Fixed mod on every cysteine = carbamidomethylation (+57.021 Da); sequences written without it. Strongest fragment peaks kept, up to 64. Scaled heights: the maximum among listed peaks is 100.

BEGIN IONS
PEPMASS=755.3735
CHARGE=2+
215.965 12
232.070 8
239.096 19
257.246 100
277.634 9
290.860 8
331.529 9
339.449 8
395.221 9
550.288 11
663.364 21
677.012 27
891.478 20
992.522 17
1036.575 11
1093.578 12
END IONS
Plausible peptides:
1. STNNTTEVIQSTSK | 90%
Modifications: none
Elemental formula: C60H104N18O27
Calculated mass: 1508.7318 Da
Intensity explained: 27%
Backbone bonds with an ion: 5 of 13
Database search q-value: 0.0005
Specificity: one end was not made by the enzyme
Residues whose order the peaks leave open: S1-N4, E7-V8, Q10-K14
Labelled peaks:
* 663.364 = y6
* 891.478 = y8
* 992.522 = y9
* 1093.578 = y10
* 550.288 = y5

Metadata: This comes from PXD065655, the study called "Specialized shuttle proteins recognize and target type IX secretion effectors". The sample under study is from Flavobacterium johnsoniae. The sample: strain: CJ1827 (streptomycin-resistant derivative of ATCC 17061); material: cell lysate; medium: Casitone Yeast Extract (CYE); extract: anti-GFP co-immunoprecipitation after DSSO cross-linking. Enzyme: trypsin. Which instrument? Q Exactive Plus. Note that fragments of known charge are reported as if singly charged.